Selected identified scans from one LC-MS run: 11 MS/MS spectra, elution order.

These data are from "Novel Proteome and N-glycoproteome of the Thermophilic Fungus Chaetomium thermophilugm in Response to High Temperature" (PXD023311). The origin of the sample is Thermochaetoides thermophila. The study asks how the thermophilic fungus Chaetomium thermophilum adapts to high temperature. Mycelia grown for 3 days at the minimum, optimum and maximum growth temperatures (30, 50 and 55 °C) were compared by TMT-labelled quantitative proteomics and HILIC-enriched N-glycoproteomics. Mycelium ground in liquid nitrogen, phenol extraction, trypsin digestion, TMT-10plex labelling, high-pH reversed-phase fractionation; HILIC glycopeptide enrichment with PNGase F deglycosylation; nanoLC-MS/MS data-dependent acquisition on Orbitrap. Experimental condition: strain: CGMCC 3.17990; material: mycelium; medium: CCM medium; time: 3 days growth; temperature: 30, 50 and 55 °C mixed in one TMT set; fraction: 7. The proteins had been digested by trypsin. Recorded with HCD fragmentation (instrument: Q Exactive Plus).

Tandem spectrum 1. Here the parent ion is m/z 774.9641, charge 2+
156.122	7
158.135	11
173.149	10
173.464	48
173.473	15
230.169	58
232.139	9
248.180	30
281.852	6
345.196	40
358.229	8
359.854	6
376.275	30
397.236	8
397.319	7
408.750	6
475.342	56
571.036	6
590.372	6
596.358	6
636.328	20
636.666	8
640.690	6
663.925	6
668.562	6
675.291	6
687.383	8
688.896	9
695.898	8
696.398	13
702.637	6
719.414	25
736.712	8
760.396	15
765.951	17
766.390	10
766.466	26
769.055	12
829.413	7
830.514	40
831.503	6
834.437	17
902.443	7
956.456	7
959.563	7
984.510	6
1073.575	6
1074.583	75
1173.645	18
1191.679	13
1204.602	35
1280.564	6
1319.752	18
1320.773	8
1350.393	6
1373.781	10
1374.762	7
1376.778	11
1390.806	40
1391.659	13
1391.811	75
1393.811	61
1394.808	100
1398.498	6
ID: [TMT6plex]-QK[TMT6plex]DEDVK[TMT6plex]
Match confidence: firm, 99%
Modifications: a TMT 6/10/11-plex tag on the N-terminus, a TMT 6/10/11-plex tag on K2 and a TMT 6/10/11-plex tag on K7
Elemental formula: C59[13C]12H120N13[15N]3O21
Theoretical neutral mass: 1547.9128 Da
From protein: Trehalose-6-phosphate synthase (CTHT_0019220, G0S308)
Ion assignments: 376.275 is y1, 475.342 is y2, 590.372 is y3, 719.414 is y4, 834.437 is y5, 1191.679 is y6, 596.358 is y6++, 358.229 is b1, 830.514 is b3, 959.563 is b4, 1074.583 is b5, 1173.645 is b6, 765.951 is precursor-H2O++, 230.169 is whole tag

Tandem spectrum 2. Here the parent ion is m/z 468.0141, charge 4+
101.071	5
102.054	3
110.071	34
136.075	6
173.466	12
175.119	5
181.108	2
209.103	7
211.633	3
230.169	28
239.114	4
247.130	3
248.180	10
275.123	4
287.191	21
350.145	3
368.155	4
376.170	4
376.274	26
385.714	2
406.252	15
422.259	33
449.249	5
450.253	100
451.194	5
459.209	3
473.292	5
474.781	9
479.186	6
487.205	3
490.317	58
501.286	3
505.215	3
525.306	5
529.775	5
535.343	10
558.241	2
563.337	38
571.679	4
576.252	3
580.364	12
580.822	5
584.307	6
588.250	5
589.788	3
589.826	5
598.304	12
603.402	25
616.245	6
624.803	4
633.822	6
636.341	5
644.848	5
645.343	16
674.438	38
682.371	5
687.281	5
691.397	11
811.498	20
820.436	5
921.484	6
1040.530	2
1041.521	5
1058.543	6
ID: [TMT6plex]-GYLQETHHAINK[TMT6plex]
Match confidence: firm, 99%
Modifications: a TMT 6/10/11-plex tag on the N-terminus and a TMT 6/10/11-plex tag on K12
Elemental formula: C78[13C]8H135N21[15N]2O23
Theoretical neutral mass: 1868.0310 Da
From protein: tRNA (guanine(37)-N1)-methyltransferase (TRM5, G0SEU7)
Ion assignments: 376.274 is y1, 490.317 is y2, 603.402 is y3, 674.438 is y4, 811.498 is y5, 406.252 is y5++, 474.781 is y6++, 525.306 is y7++, 589.826 is y8++, 287.191 is b1, 450.253 is b2, 563.337 is b3, 691.397 is b4, 820.436 is b5, 921.484 is b6, 1058.543 is b7, 529.775 is b7++, 598.304 is b8++, 633.822 is b9++, 473.292 is y2-NH3, 580.822 is y8-H2O++, 644.848 is y9-H2O++, 645.343 is y9-NH3++, 1040.530 is b7-H2O, 1041.521 is b7-NH3, 589.788 is b8-NH3++, 422.259 is a2, 535.343 is a3, 181.108 is int. HA-CO, 209.103 is int. HA, 239.114 is int. TH, 247.130 is int. HH-CO, 275.123 is int. HH, 350.145 is int. ETH-H2O, 368.155 is int. ETH, 376.170 is int. THH, 505.215 is int. ETHH, 101.071 is Imm-Q, 102.054 is Imm-E, 110.071 is Imm-H, 136.075 is Imm-Y, 230.169 is whole tag

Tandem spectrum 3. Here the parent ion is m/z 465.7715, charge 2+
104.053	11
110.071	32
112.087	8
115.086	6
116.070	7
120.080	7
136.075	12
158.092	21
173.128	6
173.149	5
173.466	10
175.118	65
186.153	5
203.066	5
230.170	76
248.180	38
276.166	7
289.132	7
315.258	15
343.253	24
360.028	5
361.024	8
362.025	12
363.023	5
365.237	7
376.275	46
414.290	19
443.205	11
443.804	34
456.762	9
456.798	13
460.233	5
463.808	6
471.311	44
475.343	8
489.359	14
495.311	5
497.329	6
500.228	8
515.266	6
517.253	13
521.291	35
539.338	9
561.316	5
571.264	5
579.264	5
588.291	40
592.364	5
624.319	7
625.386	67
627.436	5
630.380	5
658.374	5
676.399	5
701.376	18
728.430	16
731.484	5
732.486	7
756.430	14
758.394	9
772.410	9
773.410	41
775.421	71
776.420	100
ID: [TMT6plex]-LAGPGMR
Match confidence: firm, 99%
Modifications: a TMT 6/10/11-plex tag on the N-terminus
Elemental formula: C37[13C]4H72N11[15N]O10S
Theoretical neutral mass: 929.5320 Da
From protein: Putative pyridoxal phosphate binding protein (CTHT_0039310, G0S3Y4)
Ion assignments: 175.118 is y1, 460.233 is y4, 517.253 is y5, 588.291 is y6, 343.253 is b1, 414.290 is b2, 471.311 is b3, 625.386 is b5, 756.430 is b6, 158.092 is y1-NH3, 289.132 is y2-NH3, 443.205 is y4-NH3, 500.228 is y5-NH3, 571.264 is y6-NH3, 315.258 is a1, 728.430 is a6, 456.762 is precursor-H2O++, 104.053 is Imm-M, 112.087 is Imm-R-NH3, 230.170 is whole tag

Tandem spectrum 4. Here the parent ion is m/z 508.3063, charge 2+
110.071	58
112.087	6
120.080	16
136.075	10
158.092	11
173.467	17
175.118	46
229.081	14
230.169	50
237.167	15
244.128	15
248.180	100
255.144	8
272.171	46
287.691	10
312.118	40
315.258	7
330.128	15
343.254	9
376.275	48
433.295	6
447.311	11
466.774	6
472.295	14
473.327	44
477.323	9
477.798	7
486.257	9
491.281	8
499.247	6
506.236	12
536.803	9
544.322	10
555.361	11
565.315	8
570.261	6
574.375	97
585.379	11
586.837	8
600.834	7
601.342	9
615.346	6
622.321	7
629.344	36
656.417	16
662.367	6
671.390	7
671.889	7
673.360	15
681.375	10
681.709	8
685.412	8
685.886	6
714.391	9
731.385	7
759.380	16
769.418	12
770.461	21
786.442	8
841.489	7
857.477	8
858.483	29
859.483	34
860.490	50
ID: [TMT6plex]-LELANAR
Match confidence: good, 90%
Modifications: a TMT 6/10/11-plex tag on the N-terminus
Elemental formula: C41[13C]4H79N12[15N]O13
Theoretical neutral mass: 1014.6025 Da
From protein: Putative myosin type-2 heavy chain protein (CTHT_0014930, G0S1V2)
Ion assignments: 175.118 is y1, 544.322 is y5, 673.360 is y6, 343.254 is b1, 472.295 is b2, 585.379 is b3, 656.417 is b4, 770.461 is b5, 841.489 is b6, 158.092 is y1-NH3, 315.258 is a1, 112.087 is Imm-R-NH3, 230.169 is whole tag

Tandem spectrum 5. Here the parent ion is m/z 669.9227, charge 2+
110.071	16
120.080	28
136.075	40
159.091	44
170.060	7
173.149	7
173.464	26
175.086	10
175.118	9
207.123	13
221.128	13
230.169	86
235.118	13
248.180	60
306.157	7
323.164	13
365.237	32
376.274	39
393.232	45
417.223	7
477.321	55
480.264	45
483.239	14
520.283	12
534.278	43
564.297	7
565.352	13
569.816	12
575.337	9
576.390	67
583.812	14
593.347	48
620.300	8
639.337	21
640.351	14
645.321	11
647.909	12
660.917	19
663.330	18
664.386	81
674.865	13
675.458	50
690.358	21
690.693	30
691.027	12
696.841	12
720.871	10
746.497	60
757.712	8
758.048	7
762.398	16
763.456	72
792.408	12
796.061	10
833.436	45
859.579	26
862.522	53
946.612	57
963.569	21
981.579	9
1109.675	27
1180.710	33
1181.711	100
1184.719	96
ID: [TMT6plex]-YSLAVVTK[TMT6plex]
Match confidence: firm, 99%
Modifications: a TMT 6/10/11-plex tag on the N-terminus and a TMT 6/10/11-plex tag on K8
Elemental formula: C57[13C]8H109N11[15N]2O16
Theoretical neutral mass: 1337.8324 Da
From protein: Proteasome subunit beta (CTHT_0003730, G0RZP8)
Ion assignments: 376.274 is y1, 477.321 is y2, 576.390 is y3, 675.458 is y4, 746.497 is y5, 859.579 is y6, 946.612 is y7, 393.232 is b1, 480.264 is b2, 593.347 is b3, 664.386 is b4, 763.456 is b5, 862.522 is b6, 963.569 is b7, 575.337 is b3-H2O, 365.237 is a1, 565.352 is a3, 660.917 is precursor-H2O++, 136.075 is Imm-Y, 230.169 is whole tag

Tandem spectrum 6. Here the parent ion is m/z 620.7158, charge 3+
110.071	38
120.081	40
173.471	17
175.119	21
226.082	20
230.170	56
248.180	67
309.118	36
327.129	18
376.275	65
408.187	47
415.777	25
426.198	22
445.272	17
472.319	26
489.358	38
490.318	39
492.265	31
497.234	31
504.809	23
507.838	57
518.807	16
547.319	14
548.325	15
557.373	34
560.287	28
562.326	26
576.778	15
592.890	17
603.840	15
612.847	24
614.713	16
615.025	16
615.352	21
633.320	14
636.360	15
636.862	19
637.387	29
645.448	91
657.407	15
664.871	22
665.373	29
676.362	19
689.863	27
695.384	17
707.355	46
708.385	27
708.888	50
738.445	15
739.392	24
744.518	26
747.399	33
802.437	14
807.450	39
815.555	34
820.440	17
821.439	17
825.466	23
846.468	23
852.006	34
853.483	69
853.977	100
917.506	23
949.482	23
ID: [TMT6plex]-K[TMT6plex]AATLAVAETALSR
Match confidence: firm, 99%
Modifications: a TMT 6/10/11-plex tag on the N-terminus and a TMT 6/10/11-plex tag on K1
Elemental formula: C76[13C]8H148N20[15N]2O24
Theoretical neutral mass: 1859.1246 Da
From protein: Sidoreflexin (CTHT_0022300, G0S425)
Ion assignments: 175.119 is y1, 547.319 is y5, 676.362 is y6, 747.399 is y7, 846.468 is y8, 917.506 is y9, 415.777 is b4++, 472.319 is b5++, 507.838 is b6++, 557.373 is b7++, 592.890 is b8++, 657.407 is b9++, 614.713 is precursor-H2O+++, 230.170 is whole tag

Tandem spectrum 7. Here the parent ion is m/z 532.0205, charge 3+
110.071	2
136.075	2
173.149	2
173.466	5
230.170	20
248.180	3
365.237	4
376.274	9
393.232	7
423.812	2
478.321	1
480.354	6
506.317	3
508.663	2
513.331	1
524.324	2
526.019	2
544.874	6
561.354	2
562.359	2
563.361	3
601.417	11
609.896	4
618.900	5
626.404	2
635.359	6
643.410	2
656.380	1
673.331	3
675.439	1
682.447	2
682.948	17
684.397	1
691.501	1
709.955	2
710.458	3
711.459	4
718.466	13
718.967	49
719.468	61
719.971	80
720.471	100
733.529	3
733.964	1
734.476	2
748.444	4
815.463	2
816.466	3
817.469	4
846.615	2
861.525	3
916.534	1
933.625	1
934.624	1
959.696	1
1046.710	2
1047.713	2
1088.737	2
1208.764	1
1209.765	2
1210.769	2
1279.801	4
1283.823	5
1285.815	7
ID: [TMT6plex]-YIELLK[TMT6plex]K[TMT6plex]
Match confidence: good, 90%
Modifications: a TMT 6/10/11-plex tag on the N-terminus, a TMT 6/10/11-plex tag on K6 and a TMT 6/10/11-plex tag on K7
Elemental formula: C68[13C]12H135N12[15N]3O17
Theoretical neutral mass: 1593.0474 Da
From protein: leucine--tRNA ligase (CTHT_0015400, G0S1Z5)
Ion assignments: 376.274 is y1, 733.529 is y2, 846.615 is y3, 423.812 is y3++, 959.696 is y4, 480.354 is y4++, 1088.737 is y5, 544.874 is y5++, 601.417 is y6++, 393.232 is b1, 506.317 is b2, 635.359 is b3, 748.444 is b4, 861.525 is b5, 609.896 is b6++, 365.237 is a1, 478.321 is a2, 526.019 is precursor-H2O+++, 136.075 is Imm-Y, 230.170 is whole tag

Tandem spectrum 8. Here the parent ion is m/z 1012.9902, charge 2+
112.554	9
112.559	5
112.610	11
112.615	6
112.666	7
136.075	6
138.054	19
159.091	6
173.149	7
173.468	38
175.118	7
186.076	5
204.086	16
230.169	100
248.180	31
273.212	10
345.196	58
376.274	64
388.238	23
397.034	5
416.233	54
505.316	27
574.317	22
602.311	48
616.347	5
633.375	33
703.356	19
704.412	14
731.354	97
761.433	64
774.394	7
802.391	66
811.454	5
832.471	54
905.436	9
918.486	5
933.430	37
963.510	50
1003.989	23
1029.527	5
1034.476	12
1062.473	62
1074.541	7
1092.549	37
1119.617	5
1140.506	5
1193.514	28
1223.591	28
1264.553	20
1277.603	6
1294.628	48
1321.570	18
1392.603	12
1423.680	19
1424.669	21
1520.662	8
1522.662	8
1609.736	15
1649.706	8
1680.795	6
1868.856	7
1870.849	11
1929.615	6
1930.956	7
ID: [TMT6plex]-DAWEAMEMAGAQEK[TMT6plex]
Match confidence: firm, 99%
Modifications: a TMT 6/10/11-plex tag on the N-terminus and a TMT 6/10/11-plex tag on K14
Elemental formula: C81[13C]8H139N19[15N]2O28S2
Theoretical neutral mass: 2023.9749 Da
From protein: ATP-dependent RNA helicase (CTHT_0033080, G0S5I5)
Ion assignments: 376.274 is y1, 505.316 is y2, 633.375 is y3, 704.412 is y4, 761.433 is y5, 832.471 is y6, 963.510 is y7, 1092.549 is y8, 1223.591 is y9, 1294.628 is y10, 1423.680 is y11, 1609.736 is y12, 1680.795 is y13, 345.196 is b1, 416.233 is b2, 602.311 is b3, 731.354 is b4, 802.391 is b5, 933.430 is b6, 1062.473 is b7, 1193.514 is b8, 1264.553 is b9, 1321.570 is b10, 1392.603 is b11, 1520.662 is b12, 1649.706 is b13, 616.347 is y3-NH3, 1074.541 is y8-H2O, 1277.603 is y10-NH3, 388.238 is a2, 574.317 is a3, 703.356 is a4, 774.394 is a5, 905.436 is a6, 1034.476 is a7, 1003.989 is precursor-H2O++, 159.091 is Imm-W, 230.169 is whole tag

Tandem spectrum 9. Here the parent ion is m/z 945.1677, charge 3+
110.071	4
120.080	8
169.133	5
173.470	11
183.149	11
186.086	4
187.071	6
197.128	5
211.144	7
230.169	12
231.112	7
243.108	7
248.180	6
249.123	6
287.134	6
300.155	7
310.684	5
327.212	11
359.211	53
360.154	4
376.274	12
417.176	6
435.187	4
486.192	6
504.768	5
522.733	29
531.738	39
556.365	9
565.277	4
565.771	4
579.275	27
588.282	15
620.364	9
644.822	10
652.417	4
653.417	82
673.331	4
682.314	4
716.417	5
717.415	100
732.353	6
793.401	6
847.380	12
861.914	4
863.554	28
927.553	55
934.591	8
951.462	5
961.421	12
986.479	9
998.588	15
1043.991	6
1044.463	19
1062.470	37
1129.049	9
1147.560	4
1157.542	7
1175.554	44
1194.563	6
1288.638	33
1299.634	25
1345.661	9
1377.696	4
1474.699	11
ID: [TMT6plex]-VNC[Carbamidomethyl]EDNTLLGEFTLAPIPPM[Oxidation]K[TMT6plex]
Match confidence: firm, 99%
Modifications: a TMT 6/10/11-plex tag on the N-terminus, carbamidomethylation on C3, oxidation on M20 and a TMT 6/10/11-plex tag on K21
Elemental formula: C120[13C]8H207N27[15N]2O38S2
Theoretical neutral mass: 2832.4807 Da
From protein: Ribosome-associated molecular chaperone SSB1 (SSB1, G0SCU5)
Ion assignments: 376.274 is y1, 620.364 is y3, 310.684 is y3++, 717.415 is y4, 359.211 is y4++, 927.553 is y6, 998.588 is y7, 732.353 is b4, 847.380 is b5, 961.421 is b6, 1062.470 is b7, 1175.554 is b8, 1288.638 is b9, 1345.661 is b10, 1474.699 is b11, 556.365 is y3-CH4SO, 653.417 is y4-CH4SO, 327.212 is y4-CH4SO++, 863.554 is y6-CH4SO, 934.591 is y7-CH4SO, 1044.463 is b7-H2O, 1157.542 is b8-H2O, 1147.560 is a8, 183.149 is int. PI-CO, 187.071 is int. GE, 211.144 is int. PI, 231.112 is int. FT-H2O, 249.123 is int. FT, 300.155 is int. LGE, 435.187 is int. GEFT, 120.080 is Imm-F, 230.169 is whole tag

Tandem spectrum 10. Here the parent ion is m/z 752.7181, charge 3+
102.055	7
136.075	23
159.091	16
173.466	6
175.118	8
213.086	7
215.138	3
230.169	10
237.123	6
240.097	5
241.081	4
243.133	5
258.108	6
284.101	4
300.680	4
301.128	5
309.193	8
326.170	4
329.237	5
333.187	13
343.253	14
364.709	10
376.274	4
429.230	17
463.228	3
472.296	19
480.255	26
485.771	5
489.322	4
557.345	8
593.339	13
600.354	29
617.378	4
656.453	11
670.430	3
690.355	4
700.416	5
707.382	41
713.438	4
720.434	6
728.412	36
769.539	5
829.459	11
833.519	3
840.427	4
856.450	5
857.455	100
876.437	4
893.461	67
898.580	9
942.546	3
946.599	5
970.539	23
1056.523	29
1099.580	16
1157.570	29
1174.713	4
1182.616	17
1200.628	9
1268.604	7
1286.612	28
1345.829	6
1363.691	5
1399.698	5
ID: [TMT6plex]-IEQQEIETYWNIFSAR
Match confidence: firm, 99%
Modifications: a TMT 6/10/11-plex tag on the N-terminus
Elemental formula: C100[13C]4H155N24[15N]O31
Theoretical neutral mass: 2255.1425 Da
From protein: Endocytosis protein 3 (CTHT_0038390, G0S8K3)
Ion assignments: 175.118 is y1, 333.187 is y3, 480.255 is y4, 593.339 is y5, 707.382 is y6, 893.461 is y7, 1056.523 is y8, 1157.570 is y9, 1286.612 is y10, 1399.698 is y11, 343.253 is b1, 472.296 is b2, 600.354 is b3, 728.412 is b4, 857.455 is b5, 970.539 is b6, 1099.580 is b7, 1200.628 is b8, 1363.691 is b9, 463.228 is y4-NH3, 690.355 is y6-NH3, 876.437 is y7-NH3, 1268.604 is y10-H2O, 840.427 is b5-NH3, 1182.616 is b8-H2O, 700.416 is a4, 829.459 is a5, 942.546 is a6, 215.138 is int. EI-CO, 240.097 is int. EQ-H2O, 243.133 is int. EI, 258.108 is int. EQ, 301.128 is int. WN, 102.055 is Imm-E, 136.075 is Imm-Y, 159.091 is Imm-W, 230.169 is whole tag

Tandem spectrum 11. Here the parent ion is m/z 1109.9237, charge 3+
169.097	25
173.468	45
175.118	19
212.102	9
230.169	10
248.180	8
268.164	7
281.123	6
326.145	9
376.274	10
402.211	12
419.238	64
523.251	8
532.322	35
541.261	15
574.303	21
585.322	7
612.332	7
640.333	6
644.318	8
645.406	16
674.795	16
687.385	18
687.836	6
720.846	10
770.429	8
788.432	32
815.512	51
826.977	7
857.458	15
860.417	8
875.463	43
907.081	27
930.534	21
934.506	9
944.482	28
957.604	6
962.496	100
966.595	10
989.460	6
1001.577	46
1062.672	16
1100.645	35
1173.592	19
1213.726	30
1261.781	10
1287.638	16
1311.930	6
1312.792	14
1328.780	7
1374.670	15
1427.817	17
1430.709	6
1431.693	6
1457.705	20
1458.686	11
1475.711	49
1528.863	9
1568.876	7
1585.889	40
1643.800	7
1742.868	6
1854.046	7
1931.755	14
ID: [TMT6plex]-TGGEITSSPNNSTPAVGTDVLVADGLLLPFR
Match confidence: firm, 99%
Modifications: a TMT 6/10/11-plex tag on the N-terminus
Elemental formula: C143[13C]4H240N37[15N]O49
Theoretical neutral mass: 3326.7561 Da
From protein: Methyltransferase type 11 domain-containing protein (CTHT_0008400, G0S016)
Ion assignments: 175.118 is y1, 419.238 is y3, 532.322 is y4, 645.406 is y5, 815.512 is y7, 930.534 is y8, 1001.577 is y9, 1100.645 is y10, 1213.726 is y11, 1312.792 is y12, 1427.817 is y13, 1528.863 is y14, 1585.889 is y15, 574.303 is b4, 687.385 is b5, 788.432 is b6, 875.463 is b7, 962.496 is b8, 1173.592 is b10, 1287.638 is b11, 1374.670 is b12, 1475.711 is b13, 1643.800 is b15, 1742.868 is b16, 402.211 is y3-NH3, 770.429 is b6-H2O, 857.458 is b7-H2O, 944.482 is b8-H2O, 1457.705 is b13-H2O, 1458.686 is b13-NH3, 934.506 is a8, 169.097 is int. PA, 212.102 is int. PN, 268.164 is int. PAV, 326.145 is int. PNN, 541.261 is int. PAVGTD, 230.169 is whole tag